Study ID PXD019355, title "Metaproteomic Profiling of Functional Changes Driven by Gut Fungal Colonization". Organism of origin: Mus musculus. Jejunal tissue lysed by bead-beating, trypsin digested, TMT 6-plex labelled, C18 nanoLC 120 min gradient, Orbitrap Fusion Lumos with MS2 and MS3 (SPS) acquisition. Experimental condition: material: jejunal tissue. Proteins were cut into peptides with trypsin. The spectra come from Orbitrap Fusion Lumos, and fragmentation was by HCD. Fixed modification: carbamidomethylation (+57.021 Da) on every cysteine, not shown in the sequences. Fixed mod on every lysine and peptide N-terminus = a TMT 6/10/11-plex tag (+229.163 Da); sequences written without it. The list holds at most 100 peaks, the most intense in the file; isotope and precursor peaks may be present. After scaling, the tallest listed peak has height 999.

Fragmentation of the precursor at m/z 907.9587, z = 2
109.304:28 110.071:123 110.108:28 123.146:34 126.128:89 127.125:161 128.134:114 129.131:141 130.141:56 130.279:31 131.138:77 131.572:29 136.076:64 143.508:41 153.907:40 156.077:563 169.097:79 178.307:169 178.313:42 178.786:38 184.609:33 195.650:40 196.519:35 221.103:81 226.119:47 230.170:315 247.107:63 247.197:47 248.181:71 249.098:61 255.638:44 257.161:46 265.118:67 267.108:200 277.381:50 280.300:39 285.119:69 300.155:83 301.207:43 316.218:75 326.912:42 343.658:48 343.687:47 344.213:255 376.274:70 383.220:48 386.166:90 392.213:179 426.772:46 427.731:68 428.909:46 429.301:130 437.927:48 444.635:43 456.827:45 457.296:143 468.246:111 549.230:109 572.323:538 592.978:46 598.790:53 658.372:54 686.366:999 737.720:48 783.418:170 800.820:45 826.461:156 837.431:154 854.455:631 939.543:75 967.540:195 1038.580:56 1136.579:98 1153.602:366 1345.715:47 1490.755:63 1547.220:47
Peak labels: 156.077 -> y1 +H, 285.119 -> y2 +E, 386.166 -> y3 +T, 549.230 -> y4 +Y, 344.213 -> b1 +N, 457.296 -> b2 +I, 572.323 -> b3 +D, 686.366 -> b4 +N, 783.418 -> b5 +P, 854.455 -> b6 +A, 967.540 -> b7 +I, 1038.580 -> b8 +A, 1153.602 -> b9 +D, 267.108 -> y2-18, 837.431 -> b6-17, 1136.579 -> b9-17, 316.218 -> a1, 429.301 -> a2, 658.372 -> a4, 826.461 -> a6, 939.543 -> a7, 169.097 -> int. PA, 247.107 -> int. YT-18, 265.118 -> int. YT, 300.155 -> int. IAD, 468.246 -> int. PAIAD, 110.071 -> imm H, 136.076 -> imm Y, 230.170 -> whole tag, 126.128 -> tag reporter, 127.125 -> tag reporter, 128.134 -> tag reporter, 129.131 -> tag reporter, 130.141 -> tag reporter, 131.138 -> tag reporter
Putative IDs:
1) NIDNPAIADIYTEH (99%)
PTMs: only the fixed ones; Chemical formula: C77[13C]4H124N19[15N]O27; Calculated monoisotopic mass: 1813.9049 Da; Precursor error: -1.1 ppm; Intensity explained: 75%; Bonds covered: 13 of 13; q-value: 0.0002; Protein match: WD repeat-containing protein 1 (Wdr1, O88342); Species: Mus musculus; Cleavage: one end was not made by the enzyme